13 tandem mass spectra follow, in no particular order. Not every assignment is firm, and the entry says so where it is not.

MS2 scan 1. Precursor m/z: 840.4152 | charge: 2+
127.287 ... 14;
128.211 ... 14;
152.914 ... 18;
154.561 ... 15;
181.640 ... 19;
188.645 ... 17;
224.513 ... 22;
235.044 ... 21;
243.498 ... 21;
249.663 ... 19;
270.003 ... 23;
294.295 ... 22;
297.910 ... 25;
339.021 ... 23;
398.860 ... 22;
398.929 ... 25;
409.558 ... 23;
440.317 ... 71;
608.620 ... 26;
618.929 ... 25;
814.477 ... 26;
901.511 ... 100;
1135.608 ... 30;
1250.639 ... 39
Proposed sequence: SDNLDAYSGIELLNR (90%)
Modifications: none; Backbone bonds with an ion: 4 of 14; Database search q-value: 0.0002; Order not shown by the fragments: S1-L4, A6-Y7, G9-R15
Annotated peaks:
814.48: y_7
901.51: y_8
1135.61: y_10
1250.64: y_11

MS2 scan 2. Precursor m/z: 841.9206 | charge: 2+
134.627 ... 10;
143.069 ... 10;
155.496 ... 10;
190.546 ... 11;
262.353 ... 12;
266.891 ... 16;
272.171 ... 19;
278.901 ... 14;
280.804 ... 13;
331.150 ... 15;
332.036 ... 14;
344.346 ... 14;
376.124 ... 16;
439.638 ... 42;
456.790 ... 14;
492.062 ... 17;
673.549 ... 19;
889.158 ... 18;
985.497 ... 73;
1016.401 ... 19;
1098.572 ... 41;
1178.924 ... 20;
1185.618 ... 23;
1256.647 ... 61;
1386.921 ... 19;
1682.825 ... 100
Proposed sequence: SPNQASLGEEGIDLPR (90%)
Modifications: none; Backbone bonds with an ion: 5 of 15; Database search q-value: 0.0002; Order not shown by the fragments: S1-Q4, G8-L14, P15-R16
Annotated peaks:
272.17: y_2
985.50: y_9
1098.57: y_10
1185.62: y_11
1256.65: y_12
1682.83: parent

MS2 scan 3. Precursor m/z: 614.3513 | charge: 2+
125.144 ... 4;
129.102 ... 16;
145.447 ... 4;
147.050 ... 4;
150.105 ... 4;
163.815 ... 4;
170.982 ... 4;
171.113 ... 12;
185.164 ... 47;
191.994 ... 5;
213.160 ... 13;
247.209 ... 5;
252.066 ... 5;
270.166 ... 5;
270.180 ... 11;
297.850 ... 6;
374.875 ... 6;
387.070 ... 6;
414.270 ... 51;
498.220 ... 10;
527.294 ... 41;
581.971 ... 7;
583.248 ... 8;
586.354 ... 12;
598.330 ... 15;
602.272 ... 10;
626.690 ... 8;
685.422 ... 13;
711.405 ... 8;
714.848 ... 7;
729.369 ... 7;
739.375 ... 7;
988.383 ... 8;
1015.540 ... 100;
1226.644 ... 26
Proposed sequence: LVGSGEVTAPAVK (90%)
Modifications: none; Backbone bonds with an ion: 5 of 12; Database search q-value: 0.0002; Order not shown by the fragments: L1-V2, S4-E6, T8-A9, P10-K13
Annotated peaks:
414.27: y_4
586.35: y_6
685.42: y_7
1015.54: y_11
213.16: b_2
270.18: b_3
129.10: y_1-H2O
185.16: a_2
171.11: int(AV)

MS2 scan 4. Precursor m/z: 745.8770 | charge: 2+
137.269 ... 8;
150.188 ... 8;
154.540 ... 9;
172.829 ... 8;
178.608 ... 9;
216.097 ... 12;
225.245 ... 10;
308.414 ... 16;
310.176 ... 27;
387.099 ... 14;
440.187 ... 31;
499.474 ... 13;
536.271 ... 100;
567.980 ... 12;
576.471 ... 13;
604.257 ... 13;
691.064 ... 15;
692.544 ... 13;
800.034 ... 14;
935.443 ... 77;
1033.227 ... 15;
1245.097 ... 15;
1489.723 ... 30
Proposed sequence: TGGLNLGDQVPEYK (90%)
Modifications: none; Backbone bonds with an ion: 4 of 13; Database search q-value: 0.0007; Order not shown by the fragments: T1-G3, L4-L6, G7-V10, P11-E12, Y13-K14
Annotated peaks:
310.18: y_2
536.27: y_4
935.44: y_8
216.10: b_3

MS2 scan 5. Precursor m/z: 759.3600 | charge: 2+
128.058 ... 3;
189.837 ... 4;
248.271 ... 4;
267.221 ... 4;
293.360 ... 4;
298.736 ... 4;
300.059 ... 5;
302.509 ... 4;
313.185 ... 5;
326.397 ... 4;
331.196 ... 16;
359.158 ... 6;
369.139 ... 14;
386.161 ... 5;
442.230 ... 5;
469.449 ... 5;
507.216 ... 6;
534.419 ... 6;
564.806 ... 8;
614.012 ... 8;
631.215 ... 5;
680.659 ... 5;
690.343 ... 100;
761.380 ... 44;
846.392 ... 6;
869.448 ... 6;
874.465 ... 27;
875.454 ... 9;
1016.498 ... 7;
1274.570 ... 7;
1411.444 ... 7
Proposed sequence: EEQEQLAPFDPSK (90%)
Modifications: none; Backbone bonds with an ion: 4 of 12; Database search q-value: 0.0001; Order not shown by the fragments: E1-Q5, P8-D10, P11-K13
Annotated peaks:
331.20: y_3
690.34: y_6
761.38: y_7
874.47: y_8
313.19: y_3-H2O
369.14: b_3-H2O
359.16: a_3
442.23: int(EQLA)

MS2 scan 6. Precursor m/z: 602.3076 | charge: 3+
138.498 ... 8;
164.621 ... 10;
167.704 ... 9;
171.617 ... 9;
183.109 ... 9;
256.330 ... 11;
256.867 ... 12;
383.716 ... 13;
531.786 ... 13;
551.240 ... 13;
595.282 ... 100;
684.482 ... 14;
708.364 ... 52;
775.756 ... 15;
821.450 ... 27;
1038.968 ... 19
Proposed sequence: AVEASPNDSIILGEYAR (60%)
Annotated peaks:
595.28: y_5
708.36: y_6
821.45: y_7

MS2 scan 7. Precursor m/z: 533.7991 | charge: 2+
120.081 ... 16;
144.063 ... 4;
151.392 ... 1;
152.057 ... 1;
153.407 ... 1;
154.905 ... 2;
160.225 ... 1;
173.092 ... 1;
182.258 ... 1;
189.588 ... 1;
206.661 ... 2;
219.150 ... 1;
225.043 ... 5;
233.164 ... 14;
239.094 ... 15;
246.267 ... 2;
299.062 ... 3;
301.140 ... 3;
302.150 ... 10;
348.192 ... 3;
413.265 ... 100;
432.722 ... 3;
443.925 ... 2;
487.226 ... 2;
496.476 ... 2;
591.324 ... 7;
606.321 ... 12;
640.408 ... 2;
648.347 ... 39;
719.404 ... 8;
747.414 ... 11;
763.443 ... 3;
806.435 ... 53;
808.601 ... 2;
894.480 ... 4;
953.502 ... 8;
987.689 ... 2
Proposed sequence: IFSLSTGSVR (90%)
Modifications: none; Backbone bonds with an ion: 4 of 9; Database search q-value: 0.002; Order not shown by the fragments: S5-R10
Annotated peaks:
606.32: y_6
719.40: y_7
806.44: y_8
953.50: y_9
348.19: b_3
233.16: a_2
120.08: F immonium

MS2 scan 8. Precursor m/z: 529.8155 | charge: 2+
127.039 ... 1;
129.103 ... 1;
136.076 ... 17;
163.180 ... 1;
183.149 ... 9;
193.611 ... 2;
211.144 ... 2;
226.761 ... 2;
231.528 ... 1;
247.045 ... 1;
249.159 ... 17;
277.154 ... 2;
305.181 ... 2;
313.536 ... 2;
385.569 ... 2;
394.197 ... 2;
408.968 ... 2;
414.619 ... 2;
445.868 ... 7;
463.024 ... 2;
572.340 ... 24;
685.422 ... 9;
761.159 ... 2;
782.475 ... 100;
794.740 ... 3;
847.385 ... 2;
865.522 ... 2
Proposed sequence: YLPLGPISAK (90%)
Modifications: none; Backbone bonds with an ion: 4 of 9; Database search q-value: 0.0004; Order not shown by the fragments: Y1-L2, G5-I7, S8-K10
Annotated peaks:
305.18: y_3
572.34: y_6
685.42: y_7
782.48: y_8
277.15: b_2
129.10: y_1-H2O
249.16: a_2
183.15: int(LP-CO)
211.14: int(LP)
136.08: Y immonium

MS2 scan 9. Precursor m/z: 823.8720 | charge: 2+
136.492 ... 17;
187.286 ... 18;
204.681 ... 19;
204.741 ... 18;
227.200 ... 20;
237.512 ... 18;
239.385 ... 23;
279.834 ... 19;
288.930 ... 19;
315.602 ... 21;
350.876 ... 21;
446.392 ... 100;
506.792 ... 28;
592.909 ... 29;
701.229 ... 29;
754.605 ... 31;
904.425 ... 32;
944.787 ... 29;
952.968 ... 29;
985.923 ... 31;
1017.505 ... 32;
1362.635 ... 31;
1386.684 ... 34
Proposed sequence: ENEEQLSSNGGGGGVGR (60%)
Annotated peaks:
904.43: y_11
1017.51: y_12

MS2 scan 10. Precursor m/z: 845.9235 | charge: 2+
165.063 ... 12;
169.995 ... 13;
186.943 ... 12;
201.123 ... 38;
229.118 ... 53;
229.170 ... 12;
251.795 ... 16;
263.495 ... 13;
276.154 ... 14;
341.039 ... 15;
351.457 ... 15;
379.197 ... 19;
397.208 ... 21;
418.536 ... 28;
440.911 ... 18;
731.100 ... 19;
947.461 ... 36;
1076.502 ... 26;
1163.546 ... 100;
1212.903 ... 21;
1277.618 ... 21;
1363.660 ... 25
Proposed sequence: EVVSLSETDVQDIEK (90%)
Modifications: none; Backbone bonds with an ion: 6 of 14; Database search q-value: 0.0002; Order not shown by the fragments: E1-V2, S4-L5, T8-I13, E14-K15
Annotated peaks:
276.15: y_2
947.46: y_8
1076.50: y_9
1163.55: y_10
1363.66: y_12
229.12: b_2
397.21: b_4-H2O
201.12: a_2

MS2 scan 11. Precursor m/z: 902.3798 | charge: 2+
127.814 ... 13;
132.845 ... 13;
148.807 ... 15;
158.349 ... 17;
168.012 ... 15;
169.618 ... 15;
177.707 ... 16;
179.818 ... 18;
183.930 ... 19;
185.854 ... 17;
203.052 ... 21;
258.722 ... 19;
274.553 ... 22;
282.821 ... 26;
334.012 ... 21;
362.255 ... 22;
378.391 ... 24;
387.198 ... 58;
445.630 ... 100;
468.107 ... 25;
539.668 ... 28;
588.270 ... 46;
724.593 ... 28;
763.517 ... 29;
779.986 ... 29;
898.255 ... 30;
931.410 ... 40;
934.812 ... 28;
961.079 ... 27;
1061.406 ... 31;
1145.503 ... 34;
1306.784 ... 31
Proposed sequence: LEGDDEDVDEVSNPDR (90%)
Modifications: none; Backbone bonds with an ion: 4 of 15; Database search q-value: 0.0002; Order not shown by the fragments: L1-E6, D7-V8, D9-V11, S12-N13, P14-R16
Annotated peaks:
387.20: y_3
588.27: y_5
931.41: y_8
1145.50: y_10

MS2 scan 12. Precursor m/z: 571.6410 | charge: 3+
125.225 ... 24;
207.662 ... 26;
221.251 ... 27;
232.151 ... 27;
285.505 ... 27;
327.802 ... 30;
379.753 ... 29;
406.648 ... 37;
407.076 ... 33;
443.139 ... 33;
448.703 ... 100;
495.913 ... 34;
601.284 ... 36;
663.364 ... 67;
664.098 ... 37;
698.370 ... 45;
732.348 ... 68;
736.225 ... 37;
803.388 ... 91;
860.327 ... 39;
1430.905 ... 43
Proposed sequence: LDAAVLDLVADDGQGIK (60%)
Annotated peaks:
732.35: y_7
803.39: y_8
698.37: b_7
663.36: y_13-NH3^2

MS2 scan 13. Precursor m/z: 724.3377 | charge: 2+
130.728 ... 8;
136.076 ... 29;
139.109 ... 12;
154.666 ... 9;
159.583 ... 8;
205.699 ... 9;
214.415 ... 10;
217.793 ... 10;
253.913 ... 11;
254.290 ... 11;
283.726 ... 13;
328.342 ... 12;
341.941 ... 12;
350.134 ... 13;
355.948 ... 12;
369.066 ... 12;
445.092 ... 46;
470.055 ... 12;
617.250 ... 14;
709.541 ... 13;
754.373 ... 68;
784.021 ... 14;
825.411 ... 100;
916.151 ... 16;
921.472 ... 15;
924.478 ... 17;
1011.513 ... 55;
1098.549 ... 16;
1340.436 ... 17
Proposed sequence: GEYSSVASSIYER (90%)
Modifications: none; Backbone bonds with an ion: 5 of 12; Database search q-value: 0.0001; Order not shown by the fragments: G1-Y3, S8-R13
Annotated peaks:
754.37: y_6
825.41: y_7
924.48: y_8
1011.51: y_9
1098.55: y_10
350.13: b_3
136.08: Y immonium

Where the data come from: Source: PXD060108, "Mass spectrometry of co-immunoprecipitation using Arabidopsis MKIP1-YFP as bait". Organism(s): Arabidopsis thaliana. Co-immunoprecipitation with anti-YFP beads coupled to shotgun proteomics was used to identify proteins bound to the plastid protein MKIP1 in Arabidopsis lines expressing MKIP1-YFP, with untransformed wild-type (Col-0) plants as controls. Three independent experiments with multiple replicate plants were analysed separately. Soluble leaf proteins immunoprecipitated with anti-YFP µMACS beads; TCA precipitation, microwave trypsin digestion, optional Phoenix cleanup; nanoAcquity C18 90-min gradient, Q Exactive DDA top12 HCD; MaxQuant. The proteins underwent trypsin digestion. The peptides were measured on Q Exactive. These are deconvoluted peaks, so an ion of higher charge, the precursor included, can appear at its 1+ m/z.